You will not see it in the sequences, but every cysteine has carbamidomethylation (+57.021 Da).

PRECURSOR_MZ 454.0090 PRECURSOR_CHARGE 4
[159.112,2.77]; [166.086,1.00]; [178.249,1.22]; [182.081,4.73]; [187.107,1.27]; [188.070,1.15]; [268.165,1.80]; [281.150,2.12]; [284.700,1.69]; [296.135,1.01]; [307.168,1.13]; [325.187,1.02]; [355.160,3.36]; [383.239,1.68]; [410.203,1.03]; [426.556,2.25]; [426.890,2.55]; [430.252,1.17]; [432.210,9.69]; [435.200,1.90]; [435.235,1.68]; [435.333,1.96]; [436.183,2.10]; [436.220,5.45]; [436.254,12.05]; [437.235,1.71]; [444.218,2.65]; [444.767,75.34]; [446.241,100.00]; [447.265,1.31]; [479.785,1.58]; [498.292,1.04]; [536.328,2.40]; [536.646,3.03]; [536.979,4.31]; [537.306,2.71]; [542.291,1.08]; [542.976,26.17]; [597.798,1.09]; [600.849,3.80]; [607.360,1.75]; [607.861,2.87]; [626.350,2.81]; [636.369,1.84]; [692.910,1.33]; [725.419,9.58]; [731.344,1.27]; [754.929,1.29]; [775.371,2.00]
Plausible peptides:
* SVNQLAEIVEREGKKL, 0.90
PTMs: none; Formula: C78H137N23O26; Calculated monoisotopic mass: 1812.0105 Da; Bonds covered: 7 of 15; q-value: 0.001; Source protein: UDP-sulfoquinovose synthase (SQD1, Q763T6); Position in protein: 380-395; Protein's organism: Chlamydomonas reinhardtii; Neutral mass: 1812.007 Da; Residues the ladder does not order: S1-V2, N3-Q4, E10-L16
Assigned peaks:
y7++ 430.252
y8++ 479.785
y9++ 536.328
y10++ 600.849
y11++ 636.369
y12++ 692.910
y14+++ 542.976
b2 187.107
b5 542.291
a2 159.112

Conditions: The material is from Chlamydomonas reinhardtii. The sample: run type: fraction series; strain: UTEX 90; material: whole-cell native extract; treatment: DSSO crosslinking (0.5 mM, 1 hour); extract: size exclusion chromatography fraction of native extract; fraction: SEC fraction 19. Proteins were cut into peptides with chymotrypsin. MS/MS on Orbitrap Fusion Lumos, fragmentation by CID.